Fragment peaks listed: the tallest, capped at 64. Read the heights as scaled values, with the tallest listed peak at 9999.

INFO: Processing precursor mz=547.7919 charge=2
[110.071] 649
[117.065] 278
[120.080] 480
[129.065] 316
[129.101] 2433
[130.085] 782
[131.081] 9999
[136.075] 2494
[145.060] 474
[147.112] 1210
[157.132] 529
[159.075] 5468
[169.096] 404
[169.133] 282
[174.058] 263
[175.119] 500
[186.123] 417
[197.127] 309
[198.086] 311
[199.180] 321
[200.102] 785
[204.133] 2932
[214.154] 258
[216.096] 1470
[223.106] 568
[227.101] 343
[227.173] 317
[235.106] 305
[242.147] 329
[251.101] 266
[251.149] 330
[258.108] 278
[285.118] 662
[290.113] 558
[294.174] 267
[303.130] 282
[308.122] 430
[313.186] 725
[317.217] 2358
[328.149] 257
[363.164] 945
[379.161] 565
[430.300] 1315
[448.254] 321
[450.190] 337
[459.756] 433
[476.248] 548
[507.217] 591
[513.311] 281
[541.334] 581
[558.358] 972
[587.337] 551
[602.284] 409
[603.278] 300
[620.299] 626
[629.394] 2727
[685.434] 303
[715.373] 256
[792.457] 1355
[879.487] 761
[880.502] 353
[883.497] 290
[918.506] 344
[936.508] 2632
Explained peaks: 147.112 [y1 +K], 204.133 [y2 +G], 317.217 [y3 +L], 430.300 [y4 +I], 558.358 [y5 +Q], 629.394 [y6 +A], 792.457 [y7 +Y], 879.487 [y8 +S], 936.508 [y9 +G], 159.075 [b2 +SA], 216.096 [b3 +G], 303.130 [b4 +S], 129.101 [y1-18], 130.085 [y1-17], 186.123 [y2-18], 541.334 [y5-17], 918.506 [y9-18], 459.756 [y9-18(2+)], 198.086 [b3-18], 285.118 [b4-18], 131.081 [a2], 117.065 [int GS-28], 129.065 [int AG], 145.060 [int GS], 199.180 [int IL-28], 200.102 [int AQ], 214.154 [int QI-28], 223.106 [int SY-28], 227.173 [int IL], 235.106 [int YA], 242.147 [int QI], 251.101 [int SY], 290.113 [int GSY-18], 308.122 [int GSY], 313.186 [int AQI], 363.164 [int YAQ], 379.161 [int AGSY], 476.248 [int YAQI], 136.075 [Y immonium]
Proposed peptides:
1) SAGSYAQILGK - very strong, 99%
PTMs: none
Monoisotopic mass: 1093.5768 Da
Bonds covered: 9 of 10
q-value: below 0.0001
Order taken from the database: S1-A2

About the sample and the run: Cleaved with trypsin. MS2 spectra: HCD, acquired on Orbitrap Exploris 480.